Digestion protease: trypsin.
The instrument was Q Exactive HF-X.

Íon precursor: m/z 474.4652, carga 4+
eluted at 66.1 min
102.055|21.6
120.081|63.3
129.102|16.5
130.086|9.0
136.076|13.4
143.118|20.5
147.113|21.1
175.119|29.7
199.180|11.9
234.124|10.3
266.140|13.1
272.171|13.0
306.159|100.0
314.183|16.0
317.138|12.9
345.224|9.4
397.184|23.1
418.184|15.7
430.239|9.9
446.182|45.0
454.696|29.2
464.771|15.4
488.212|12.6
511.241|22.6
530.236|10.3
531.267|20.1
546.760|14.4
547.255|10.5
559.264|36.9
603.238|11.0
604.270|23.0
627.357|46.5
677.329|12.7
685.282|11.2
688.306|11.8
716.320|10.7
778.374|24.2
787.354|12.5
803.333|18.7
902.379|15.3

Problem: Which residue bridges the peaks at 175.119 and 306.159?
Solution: The spacing of 131.040 matches methionine (M), whose residue mass is 131.040.

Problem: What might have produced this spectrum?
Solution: C[Carbamidomethyl]RELEDALDSERDMR
Confidence in the match: firm, 99%
Could also be: none

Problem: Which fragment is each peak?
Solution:
m/z 102.055: E immonium
m/z 175.119: y1
m/z 306.159: y2
m/z 317.138: b2
m/z 397.184: y6(2+)
m/z 418.184: a3
m/z 446.182: b3
m/z 454.696: y7(2+)
m/z 488.212: int(DSER)
m/z 511.241: y8(2+)
m/z 531.267: a4
m/z 546.760: y9(2+)
m/z 559.264: b4
m/z 604.270: y10(2+)
m/z 688.306: b5
m/z 803.333: b6